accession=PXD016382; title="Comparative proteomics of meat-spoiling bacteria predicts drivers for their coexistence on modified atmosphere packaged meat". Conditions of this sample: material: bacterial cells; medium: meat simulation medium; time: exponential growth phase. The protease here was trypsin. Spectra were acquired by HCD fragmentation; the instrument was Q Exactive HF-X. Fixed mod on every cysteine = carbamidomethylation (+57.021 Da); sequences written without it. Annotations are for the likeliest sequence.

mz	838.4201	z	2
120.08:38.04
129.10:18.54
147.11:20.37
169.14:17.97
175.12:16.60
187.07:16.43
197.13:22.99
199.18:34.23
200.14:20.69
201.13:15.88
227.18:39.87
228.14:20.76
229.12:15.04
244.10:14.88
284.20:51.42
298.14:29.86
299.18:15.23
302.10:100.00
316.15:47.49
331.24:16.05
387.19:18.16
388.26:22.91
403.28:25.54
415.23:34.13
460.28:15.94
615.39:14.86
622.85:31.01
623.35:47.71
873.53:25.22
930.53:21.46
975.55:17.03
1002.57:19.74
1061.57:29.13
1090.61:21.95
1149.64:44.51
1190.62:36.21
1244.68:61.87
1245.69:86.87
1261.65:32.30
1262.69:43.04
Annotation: {"302.10": "b3+", "1190.62": "y10+", "1261.65": "y11+", "1061.57": "y9+", "930.53": "y8+", "200.14": "y2-H2O+", "147.11": "y1+", "129.10": "y1-H2O+", "187.07": "b2+", "331.24": "y3+", "460.28": "y4+", "201.13": "y2-NH3+"}
Leading candidate: ADDLAEMDLEIELAK, 0.99
Modifications: none | Monoisotopic mass: 1674.8022 Da | Error: +14.0 ppm | Matched intensity: 28% | Cleavages seen: 9 of 14 | Species: Carnobacterium maltaromaticum | Observed mass: 1674.826 Da | Order taken from the database: A1-D2, D8-I11, L13-A14
Probably co-isolated: DSIVIFEGELASLKR, 2+, precursor 838.98. Ions: y1+ 175.12, b3+ 316.15, y8+ 873.53, y9+ 1002.57, y10+ 1149.64